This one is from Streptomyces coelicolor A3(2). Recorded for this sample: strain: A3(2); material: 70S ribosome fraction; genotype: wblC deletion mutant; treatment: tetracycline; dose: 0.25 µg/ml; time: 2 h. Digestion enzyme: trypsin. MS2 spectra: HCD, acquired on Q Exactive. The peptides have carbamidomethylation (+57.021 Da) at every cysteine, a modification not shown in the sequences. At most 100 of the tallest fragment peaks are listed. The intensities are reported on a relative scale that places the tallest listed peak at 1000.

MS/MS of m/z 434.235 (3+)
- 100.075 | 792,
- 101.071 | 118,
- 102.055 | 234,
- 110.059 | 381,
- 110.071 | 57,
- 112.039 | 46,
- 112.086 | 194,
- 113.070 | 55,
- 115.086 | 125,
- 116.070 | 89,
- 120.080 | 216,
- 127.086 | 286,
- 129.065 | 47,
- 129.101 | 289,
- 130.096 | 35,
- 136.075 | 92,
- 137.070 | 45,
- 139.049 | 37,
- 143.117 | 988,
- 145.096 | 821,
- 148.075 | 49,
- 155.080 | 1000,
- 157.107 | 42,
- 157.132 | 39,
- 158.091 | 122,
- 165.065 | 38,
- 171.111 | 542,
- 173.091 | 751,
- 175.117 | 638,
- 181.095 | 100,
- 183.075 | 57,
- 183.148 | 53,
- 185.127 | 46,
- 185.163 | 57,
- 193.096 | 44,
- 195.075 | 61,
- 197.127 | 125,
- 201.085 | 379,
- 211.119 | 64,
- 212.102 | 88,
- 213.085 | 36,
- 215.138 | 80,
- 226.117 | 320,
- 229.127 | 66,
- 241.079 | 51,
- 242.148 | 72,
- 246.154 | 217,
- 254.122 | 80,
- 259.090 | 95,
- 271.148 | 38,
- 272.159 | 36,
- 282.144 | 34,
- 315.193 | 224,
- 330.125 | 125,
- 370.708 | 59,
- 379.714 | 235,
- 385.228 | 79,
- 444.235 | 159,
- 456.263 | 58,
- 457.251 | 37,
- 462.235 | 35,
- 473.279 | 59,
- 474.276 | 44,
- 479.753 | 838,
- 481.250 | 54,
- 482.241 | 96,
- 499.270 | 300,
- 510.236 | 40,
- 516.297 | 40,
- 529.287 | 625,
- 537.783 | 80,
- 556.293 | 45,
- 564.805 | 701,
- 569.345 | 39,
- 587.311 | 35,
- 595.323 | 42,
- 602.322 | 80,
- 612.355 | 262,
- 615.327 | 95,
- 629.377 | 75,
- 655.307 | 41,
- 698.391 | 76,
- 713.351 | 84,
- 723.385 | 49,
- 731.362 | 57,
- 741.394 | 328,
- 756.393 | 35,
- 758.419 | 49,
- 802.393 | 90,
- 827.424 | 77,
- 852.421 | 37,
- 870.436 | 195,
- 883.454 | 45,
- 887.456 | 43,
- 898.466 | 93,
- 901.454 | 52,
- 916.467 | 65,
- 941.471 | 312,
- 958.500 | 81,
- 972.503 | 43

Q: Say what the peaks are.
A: 175.117: y1; 246.154: y2; 516.297: y4; 629.377: y5; 315.193: y5²⁺; 758.419: y6; 379.714: y6²⁺; 887.456: y7; 444.235: y7²⁺; 958.500: y8; 479.753: y8²⁺; 529.287: y9²⁺; 564.805: y10²⁺; 615.327: y11²⁺; 173.091: b2; 157.107: y1-H2O; 158.091: y1-NH3; 229.127: y2-NH3; 385.228: y3-NH3; 499.270: y4-NH3; 612.355: y5-NH3; 741.394: y6-NH3; 370.708: y6-H2O²⁺; 870.436: y7-NH3; 941.471: y8-NH3; 556.293: y10-NH3²⁺; 155.080: b2-H2O; 226.117: b3-H2O; 145.096: a2; 143.117: internal AV-CO; 171.111: internal AV; 183.075: internal AE-H2O; 201.085: internal AE; 241.079: internal EE-H2O; 242.148: internal AVA; 259.090: internal EE; 271.148: internal NR; 272.159: internal TAV; 330.125: internal AEE; 102.055: imm(E); 112.086: imm(R-NH3)

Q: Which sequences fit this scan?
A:
#1 ATAVAEELNRAR	high, 99%

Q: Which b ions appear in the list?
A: b2.

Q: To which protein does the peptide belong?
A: Probable cytosol aminopeptidase (pepA, Q9S2Q7), residues 190 to 201.